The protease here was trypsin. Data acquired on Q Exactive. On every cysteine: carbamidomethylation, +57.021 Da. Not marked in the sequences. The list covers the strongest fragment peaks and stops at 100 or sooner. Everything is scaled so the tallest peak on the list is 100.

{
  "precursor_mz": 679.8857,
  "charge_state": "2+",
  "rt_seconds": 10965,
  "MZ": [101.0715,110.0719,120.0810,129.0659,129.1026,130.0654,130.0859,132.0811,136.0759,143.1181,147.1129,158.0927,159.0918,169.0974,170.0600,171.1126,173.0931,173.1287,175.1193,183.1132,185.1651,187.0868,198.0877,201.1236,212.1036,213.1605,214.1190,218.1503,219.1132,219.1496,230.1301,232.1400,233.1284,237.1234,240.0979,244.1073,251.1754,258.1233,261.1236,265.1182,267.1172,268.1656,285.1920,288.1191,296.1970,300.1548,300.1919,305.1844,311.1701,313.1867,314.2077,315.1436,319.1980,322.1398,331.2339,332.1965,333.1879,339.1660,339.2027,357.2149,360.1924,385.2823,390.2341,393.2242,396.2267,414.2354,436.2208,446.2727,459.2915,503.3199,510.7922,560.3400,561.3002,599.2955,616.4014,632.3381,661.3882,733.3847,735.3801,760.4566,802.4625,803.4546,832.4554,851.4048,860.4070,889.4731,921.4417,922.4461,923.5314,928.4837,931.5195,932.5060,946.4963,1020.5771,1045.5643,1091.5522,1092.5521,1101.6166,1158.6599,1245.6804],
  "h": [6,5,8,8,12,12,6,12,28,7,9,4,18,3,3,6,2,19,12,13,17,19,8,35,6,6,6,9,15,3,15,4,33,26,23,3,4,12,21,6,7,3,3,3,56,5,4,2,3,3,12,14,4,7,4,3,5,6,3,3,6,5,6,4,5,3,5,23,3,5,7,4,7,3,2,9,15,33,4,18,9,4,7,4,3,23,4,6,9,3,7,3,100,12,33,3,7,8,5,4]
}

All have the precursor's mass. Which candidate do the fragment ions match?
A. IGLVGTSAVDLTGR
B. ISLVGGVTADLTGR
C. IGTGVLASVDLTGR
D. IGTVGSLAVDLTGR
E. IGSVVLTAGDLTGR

B, namely ISLVGGVTADLTGR. Totals of matched b and y ions: 7 for A, 14 for B, 8 for C, 8 for D and 9 for E.

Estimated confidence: very strong, 99%
Fragment matches: 175.1193 is y1, 232.1400 is y2, 333.1879 is y3, 446.2727 is y4, 561.3002 is y5, 632.3381 is y6, 733.3847 is y7, 832.4554 is y8, 889.4731 is y9, 946.4963 is y10, 1045.5643 is y11, 1245.6804 is y13, 201.1236 is b2, 314.2077 is b3, 158.0927 is y1-NH3, 928.4837 is y10-H2O, 183.1132 is b2-H2O, 296.1970 is b3-H2O, 173.1287 is a2, 214.1190 is internal-VGG, 288.1191 is internal-TAD, 300.1548 is internal-ADL, 300.1919 is internal-SLV, 313.1867 is internal-VGGV, 357.2149 is internal-SLVG
Probably mixed in: TYGLADINDAFR, 2+, precursor 678.33. Ions: 265.1182 is b2, 322.1398 is b3, 393.2242 is y3, 735.3801 is y6, 921.4417 is y8, 1091.5522 is y10